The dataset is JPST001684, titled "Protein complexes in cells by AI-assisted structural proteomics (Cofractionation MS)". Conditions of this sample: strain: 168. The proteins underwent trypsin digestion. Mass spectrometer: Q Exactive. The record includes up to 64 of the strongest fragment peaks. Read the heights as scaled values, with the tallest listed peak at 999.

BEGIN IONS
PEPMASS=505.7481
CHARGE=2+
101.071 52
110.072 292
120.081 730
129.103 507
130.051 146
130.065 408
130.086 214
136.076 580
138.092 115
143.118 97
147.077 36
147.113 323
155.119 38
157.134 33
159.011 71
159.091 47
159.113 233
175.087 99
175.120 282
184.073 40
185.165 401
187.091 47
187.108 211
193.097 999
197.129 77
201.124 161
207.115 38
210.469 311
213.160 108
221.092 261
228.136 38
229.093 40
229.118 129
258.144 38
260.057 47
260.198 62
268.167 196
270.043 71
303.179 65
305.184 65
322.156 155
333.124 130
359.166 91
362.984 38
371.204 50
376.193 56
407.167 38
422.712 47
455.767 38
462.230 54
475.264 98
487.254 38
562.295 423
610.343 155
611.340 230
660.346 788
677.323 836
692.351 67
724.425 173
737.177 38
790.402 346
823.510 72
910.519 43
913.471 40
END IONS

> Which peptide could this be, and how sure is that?
GYIDSVNSR (0.99)

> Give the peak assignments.
y1 (175.120) | y3 (376.193) | y4 (475.264) | y5 (562.295) | y6 (677.323) | y7 (790.402) | b2 (221.092) | y3-NH3 (359.166) | a2 (193.097) | Y immonium (136.076)

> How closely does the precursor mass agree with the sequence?
The deviation from the calculated m/z of 505.7487 is -1.2 ppm.

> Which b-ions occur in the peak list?
b2.